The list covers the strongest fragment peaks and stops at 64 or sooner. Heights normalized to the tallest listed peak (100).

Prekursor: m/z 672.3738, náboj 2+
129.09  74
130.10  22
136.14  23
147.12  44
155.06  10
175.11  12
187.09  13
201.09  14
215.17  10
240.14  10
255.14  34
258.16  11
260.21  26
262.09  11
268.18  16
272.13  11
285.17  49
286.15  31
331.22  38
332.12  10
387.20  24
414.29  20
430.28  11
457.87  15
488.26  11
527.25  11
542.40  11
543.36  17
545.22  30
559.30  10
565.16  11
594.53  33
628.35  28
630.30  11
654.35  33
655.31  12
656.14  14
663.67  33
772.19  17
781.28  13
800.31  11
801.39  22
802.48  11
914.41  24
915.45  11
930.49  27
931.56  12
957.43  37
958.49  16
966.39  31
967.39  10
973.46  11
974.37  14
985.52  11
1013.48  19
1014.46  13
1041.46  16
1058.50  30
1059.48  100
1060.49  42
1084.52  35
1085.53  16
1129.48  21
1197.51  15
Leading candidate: K[Formyl]KEEEELVALK
Reliability: favoured, 80%
Alternatives: KK[Formyl]EEEELVALK (outside chance, 5%)
The fragments leave the site open.
Ions assigned (top candidate): 147.12 y1, 260.21 y2, 331.22 y3, 430.28 y4, 543.36 y5, 272.13 y5 2+, 930.49 y8, 1059.48 y9, 594.53 y10 2+, 285.17 b2, 414.29 b3, 914.41 b7, 457.87 b7 2+, 1013.48 b8, 1084.52 b9, 1197.51 b10, 268.18 b2-NH3, 129.09 a1, 985.52 a8, 654.35 b5-H2O or y6-H2O, 801.39 y7 or b6, 663.67 precursor-H2O 2+, 915.45 b7 13C, 931.56 y8 13C, 1014.46 b8 13C, 1060.49 y9 13C, 1085.53 b9 13C

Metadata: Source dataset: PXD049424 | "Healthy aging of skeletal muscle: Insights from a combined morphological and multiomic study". Organism of origin: Homo sapiens. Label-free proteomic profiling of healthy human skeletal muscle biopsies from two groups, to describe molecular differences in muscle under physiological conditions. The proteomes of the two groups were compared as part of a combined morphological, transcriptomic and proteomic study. Conditions of this sample: material: skeletal muscle biopsy; clinical group: healthy (no neuromuscular disorder); extract: whole tissue protein lysate, tryptic digest. Cleaved with trypsin. Note that the data were acquired on Orbitrap Fusion Lumos with HCD fragmentation. Low-resolution MS/MS; allow 0.5 m/z on fragment masses.